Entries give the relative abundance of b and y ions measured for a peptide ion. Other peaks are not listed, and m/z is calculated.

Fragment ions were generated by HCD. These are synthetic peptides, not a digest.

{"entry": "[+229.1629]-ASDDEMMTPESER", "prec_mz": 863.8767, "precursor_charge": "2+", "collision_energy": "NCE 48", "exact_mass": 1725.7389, "peaks": [[175.119,889,"y_1+"],[301.207,340,"b_1+"],[304.162,130,"y_2+"],[388.239,140,"b_2+"],[391.194,350,"y_3+"],[503.266,350,"b_3+"],[617.289,240,"y_5+"],[618.293,999,"b_4+"],[718.337,40,"y_6+"],[747.336,849,"b_5+"],[849.377,30,"y_7+"],[878.376,260,"b_6+"],[980.418,20,"y_8+"],[1009.417,50,"b_7+"],[1109.460,60,"y_9+"],[1110.464,20,"b_8+"],[1224.487,30,"y_10+"]]}

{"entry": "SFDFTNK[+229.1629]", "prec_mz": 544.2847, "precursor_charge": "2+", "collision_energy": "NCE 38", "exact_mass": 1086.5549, "peaks": [[235.108,889,"b_2+"],[350.135,639,"b_3+"],[376.276,799,"y_1+"],[490.319,859,"y_2+"],[591.366,999,"y_3+"],[738.435,350,"y_4+"],[853.462,310,"y_5+"]]}

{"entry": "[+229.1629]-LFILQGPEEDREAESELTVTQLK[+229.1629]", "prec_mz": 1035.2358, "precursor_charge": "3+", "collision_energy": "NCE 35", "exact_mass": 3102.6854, "peaks": [[343.254,999,"b_1+"],[376.276,919,"y_1+"],[489.360,410,"y_2+"],[490.323,779,"b_2+"],[603.407,619,"b_3+"],[617.418,240,"y_3+"],[716.491,529,"b_4+"],[718.466,589,"y_4+"],[817.534,220,"y_5+"],[844.549,450,"b_5+"],[866.986,509,"y_13++"],[901.571,260,"b_6+"],[918.582,220,"y_6+"],[924.499,220,"y_14++"],[928.983,180,"b_14++"],[1031.666,120,"y_7+"],[1037.021,240,"b_16++"],[1093.562,200,"b_17++"],[1102.068,140,"y_17++"],[1130.579,310,"y_18++"],[1194.608,190,"y_19++"],[1247.741,190,"y_9+"],[1251.150,390,"y_20++"],[1256.709,120,"b_9+"],[1307.692,120,"y_21++"],[1308.174,280,"b_21++"],[1371.736,150,"b_10+"],[1381.226,360,"y_22++"]]}

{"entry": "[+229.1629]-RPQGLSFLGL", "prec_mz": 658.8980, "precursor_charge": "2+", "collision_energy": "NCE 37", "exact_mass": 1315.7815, "peaks": [[132.102,150,"y_1+"],[189.123,300,"y_2+"],[302.207,80,"y_3+"],[386.271,110,"b_1+"],[391.248,90,"b_5++"],[434.764,609,"b_6++"],[508.298,999,"b_7++"],[564.840,539,"b_8++"],[593.351,340,"b_9++"],[611.383,20,"b_3+"],[668.404,20,"b_4+"],[781.488,40,"b_5+"],[868.520,130,"b_6+"],[931.525,20,"y_9+"],[1015.589,210,"b_7+"],[1128.673,40,"b_8+"],[1185.694,40,"b_9+"]]}

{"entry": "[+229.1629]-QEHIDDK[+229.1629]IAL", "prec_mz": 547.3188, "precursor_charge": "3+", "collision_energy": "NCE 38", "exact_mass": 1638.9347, "peaks": [[132.102,65,"y_1+"],[203.139,65,"y_2+"],[312.669,999,"b_3++"],[358.229,130,"b_1+"],[369.211,156,"b_4++"],[426.724,311,"b_5++"],[484.238,661,"b_6++"],[487.271,687,"b_2+"],[624.330,791,"b_3+"],[662.867,169,"b_7++"],[673.481,78,"y_4+"],[719.409,13,"b_8++"],[737.414,26,"b_4+"],[754.927,13,"b_9++"],[788.508,104,"y_5+"],[852.441,26,"b_5+"],[903.535,259,"y_6+"],[967.468,52,"b_6+"],[1016.619,52,"y_7+"]]}

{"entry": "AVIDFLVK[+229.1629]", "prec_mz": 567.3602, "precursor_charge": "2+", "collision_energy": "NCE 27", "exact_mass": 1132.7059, "peaks": [[171.113,240,"b_2+"],[284.197,140,"b_3+"],[368.252,60,"y_4++"],[376.276,709,"y_1+"],[399.224,200,"b_4+"],[475.344,999,"y_2+"],[482.307,50,"y_6++"],[546.292,300,"b_5+"],[588.428,549,"y_3+"],[659.376,130,"b_6+"],[735.497,240,"y_4+"],[850.524,380,"y_5+"],[963.608,90,"y_6+"]]}

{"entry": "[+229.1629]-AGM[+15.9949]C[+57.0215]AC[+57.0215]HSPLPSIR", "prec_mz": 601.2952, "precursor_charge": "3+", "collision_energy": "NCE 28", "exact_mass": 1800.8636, "peaks": [[175.119,140,"y_1+"],[288.203,20,"y_2+"],[301.207,10,"b_1+"],[341.716,20,"y_6++"],[358.229,10,"b_2+"],[375.235,10,"y_3+"],[385.232,20,"y_7++"],[453.761,150,"y_8++"],[472.288,190,"y_4+"],[505.264,40,"b_3+"],[517.214,370,"b_7++"],[533.777,50,"y_9++"],[560.730,659,"b_8++"],[569.295,30,"y_10++"],[609.257,20,"b_9++"],[665.799,100,"b_10++"],[682.425,999,"y_6+"],[736.332,90,"b_5+"],[757.841,10,"b_12++"],[769.457,370,"y_7+"],[814.383,10,"b_13++"],[896.363,130,"b_6+"],[906.516,100,"y_8+"],[1066.546,30,"y_9+"]]}

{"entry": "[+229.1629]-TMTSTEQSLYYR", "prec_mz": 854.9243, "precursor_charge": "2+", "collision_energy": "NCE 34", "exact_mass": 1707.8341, "peaks": [[175.119,989,"y_1+"],[331.218,999,"b_1+"],[338.182,220,"y_2+"],[462.258,579,"b_2+"],[501.246,210,"y_3+"],[530.259,50,"y_8++"],[563.306,450,"b_3+"],[614.330,130,"y_4+"],[650.338,250,"b_4+"],[701.362,190,"y_5+"],[751.386,350,"b_5+"],[829.420,639,"y_6+"],[880.428,699,"b_6+"],[958.463,170,"y_7+"],[1008.487,330,"b_7+"],[1059.510,220,"y_8+"],[1095.519,549,"b_8+"],[1146.543,450,"y_9+"],[1208.603,400,"b_9+"],[1247.590,529,"y_10+"],[1371.666,220,"b_10+"],[1378.631,589,"y_11+"]]}

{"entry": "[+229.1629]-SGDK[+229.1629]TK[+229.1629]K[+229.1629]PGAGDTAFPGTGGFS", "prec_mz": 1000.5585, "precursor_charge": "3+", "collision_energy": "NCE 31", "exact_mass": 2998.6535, "peaks": [[253.118,80,"y_2+"],[317.202,20,"b_1+"],[367.161,20,"y_4+"],[468.209,30,"y_5+"],[489.251,230,"b_3+"],[525.230,10,"y_6+"],[622.283,999,"y_7+"],[652.911,40,"b_6++"],[769.352,110,"y_8+"],[831.540,200,"b_7++"],[908.577,20,"b_9++"],[941.436,20,"y_10+"],[944.095,40,"b_10++"],[972.606,10,"b_11++"],[1030.120,260,"b_12++"],[1080.643,50,"b_13++"],[1116.162,240,"b_14++"],[1189.696,559,"b_15++"],[1256.212,20,"y_19++"],[1266.733,30,"b_17++"],[1317.257,10,"b_18++"],[1338.596,10,"y_15+"],[1374.279,20,"b_20++"]]}

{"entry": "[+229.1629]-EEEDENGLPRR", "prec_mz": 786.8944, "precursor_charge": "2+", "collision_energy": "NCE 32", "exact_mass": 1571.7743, "peaks": [[175.119,999,"y_1+"],[359.213,90,"b_1+"],[428.273,80,"y_3+"],[488.255,150,"b_2+"],[598.378,90,"y_5+"],[607.792,100,"y_10++"],[617.298,120,"b_3+"],[699.839,270,"b_10++"],[712.421,130,"y_6+"],[732.325,639,"b_4+"],[841.464,420,"y_7+"],[861.368,120,"b_5+"],[956.491,70,"y_8+"],[975.410,100,"b_6+"],[1032.432,50,"b_7+"],[1085.533,60,"y_9+"],[1145.516,180,"b_8+"],[1214.576,60,"y_10+"],[1398.670,519,"b_10+"]]}

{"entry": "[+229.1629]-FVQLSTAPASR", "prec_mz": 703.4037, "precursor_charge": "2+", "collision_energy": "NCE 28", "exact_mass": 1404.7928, "peaks": [[175.119,480,"y_1+"],[262.151,40,"y_2+"],[377.239,999,"b_1+"],[430.241,380,"y_4+"],[476.307,619,"b_2+"],[501.278,170,"y_5+"],[602.326,140,"y_6+"],[604.366,480,"b_3+"],[689.358,519,"y_7+"],[717.450,380,"b_4+"],[802.442,330,"y_8+"],[804.482,140,"b_5+"],[930.500,380,"y_9+"],[976.567,410,"b_7+"],[1029.569,420,"y_10+"],[1231.688,90,"b_10+"]]}

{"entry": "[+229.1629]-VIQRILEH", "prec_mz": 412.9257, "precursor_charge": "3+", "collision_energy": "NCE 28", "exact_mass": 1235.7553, "peaks": [[156.077,470,"y_1+"],[285.119,20,"y_2+"],[329.239,50,"b_1+"],[363.745,90,"b_4++"],[398.203,20,"y_3+"],[420.287,60,"b_5++"],[442.323,60,"b_2+"],[454.769,20,"y_7++"],[476.829,150,"b_6++"],[511.287,20,"y_4+"],[541.350,999,"b_7++"],[570.381,20,"b_3+"],[908.531,10,"y_7+"]]}

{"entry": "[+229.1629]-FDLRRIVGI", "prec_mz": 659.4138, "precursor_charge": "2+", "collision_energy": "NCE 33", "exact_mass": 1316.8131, "peaks": [[189.123,20,"y_2+"],[357.243,40,"y_6++"],[377.239,140,"b_1+"],[413.785,460,"y_7++"],[459.280,200,"b_5++"],[471.298,80,"y_8++"],[492.266,999,"b_2+"],[515.822,70,"b_6++"],[557.377,140,"y_5+"],[565.356,170,"b_7++"],[593.867,769,"b_8++"],[605.350,40,"b_3+"],[713.478,60,"y_6+"],[761.451,50,"b_4+"],[826.562,539,"y_7+"],[941.589,80,"y_8+"]]}

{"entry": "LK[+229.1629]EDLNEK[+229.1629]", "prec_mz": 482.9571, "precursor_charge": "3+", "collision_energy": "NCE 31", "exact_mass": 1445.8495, "peaks": [[236.178,40,"b_2++"],[300.700,50,"b_3++"],[310.184,40,"y_3++"],[358.213,270,"b_4++"],[366.726,20,"y_4++"],[376.276,729,"y_1+"],[414.755,30,"b_5++"],[471.349,480,"b_2+"],[471.777,30,"b_6++"],[505.318,739,"y_2+"],[536.298,20,"b_7++"],[600.392,160,"b_3+"],[619.361,939,"y_3+"],[667.390,110,"y_7++"],[715.419,999,"b_4+"],[732.445,160,"y_4+"],[828.503,130,"b_5+"],[847.472,50,"y_5+"],[942.546,20,"b_6+"]]}